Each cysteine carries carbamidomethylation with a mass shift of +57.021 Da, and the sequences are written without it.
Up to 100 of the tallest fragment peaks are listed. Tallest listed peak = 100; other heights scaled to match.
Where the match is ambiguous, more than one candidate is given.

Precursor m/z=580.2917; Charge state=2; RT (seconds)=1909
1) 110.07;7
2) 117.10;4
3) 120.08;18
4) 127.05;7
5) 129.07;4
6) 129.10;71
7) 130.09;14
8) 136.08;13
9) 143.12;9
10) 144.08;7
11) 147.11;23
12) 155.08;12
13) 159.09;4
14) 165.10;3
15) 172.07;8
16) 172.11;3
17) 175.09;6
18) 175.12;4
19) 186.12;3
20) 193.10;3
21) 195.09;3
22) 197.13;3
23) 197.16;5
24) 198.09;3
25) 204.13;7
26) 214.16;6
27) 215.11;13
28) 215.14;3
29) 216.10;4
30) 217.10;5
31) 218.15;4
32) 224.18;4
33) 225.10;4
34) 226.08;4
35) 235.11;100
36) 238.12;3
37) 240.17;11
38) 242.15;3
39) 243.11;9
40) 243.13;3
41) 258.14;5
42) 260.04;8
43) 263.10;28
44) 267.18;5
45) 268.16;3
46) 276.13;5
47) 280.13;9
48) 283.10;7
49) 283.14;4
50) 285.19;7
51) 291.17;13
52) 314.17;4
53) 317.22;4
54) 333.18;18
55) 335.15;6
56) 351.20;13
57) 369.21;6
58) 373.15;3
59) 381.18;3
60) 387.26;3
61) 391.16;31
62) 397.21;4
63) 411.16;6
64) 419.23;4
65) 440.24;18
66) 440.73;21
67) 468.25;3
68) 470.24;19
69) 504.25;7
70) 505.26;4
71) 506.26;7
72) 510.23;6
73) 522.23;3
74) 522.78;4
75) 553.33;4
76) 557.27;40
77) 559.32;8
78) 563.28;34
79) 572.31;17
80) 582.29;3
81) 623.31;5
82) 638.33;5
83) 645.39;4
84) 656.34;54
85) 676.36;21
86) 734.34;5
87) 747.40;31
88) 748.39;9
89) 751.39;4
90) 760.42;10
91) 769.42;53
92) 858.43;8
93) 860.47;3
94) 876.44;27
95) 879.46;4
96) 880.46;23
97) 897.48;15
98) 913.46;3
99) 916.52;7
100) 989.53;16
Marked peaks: 235.11 -> a2 | 129.10 -> y1-H2O | 656.34 -> y6 | 769.42 -> y7 | 557.27 -> y5 | 391.16 -> b3 | 263.10 -> b2 | 880.46 -> y8-NH3 | 147.11 -> y1 | 440.73 -> y8-NH3++ | 470.24 -> y4 | 333.18 -> y3 | 440.24 -> y8-H2O++ | 120.08 -> Imm-F | 897.48 -> y8 | 130.09 -> y1-NH3 | 110.07 -> Imm-H | 504.25 -> b4 | 214.16 -> internal-QI-CO | 411.16 -> internal-SHGE | 638.33 -> y6-H2O | 276.13 -> internal-FQ | 258.14 -> y2-H2O | 225.10 -> internal-SH | 879.46 -> y8-H2O | 522.78 -> y9++ | 242.15 -> internal-QI | 373.15 -> b3-H2O | 195.09 -> internal-HG
Plausible peptides:
1. DFQIVSHGEK	99%
Calculated mass: 1158.5669 Da | Precursor error: +1.6 ppm | Intensity explained: 54% | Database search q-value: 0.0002

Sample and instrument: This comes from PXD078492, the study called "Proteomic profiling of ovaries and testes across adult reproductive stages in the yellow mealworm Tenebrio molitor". The material is from Tenebrio molitor. Sample conditions: material: ovary; time: 1 days post-eclosion. Enzyme used for proteolysis: trypsin. The mass spectrometer used was Q Exactive HF, with HCD as the fragmentation method.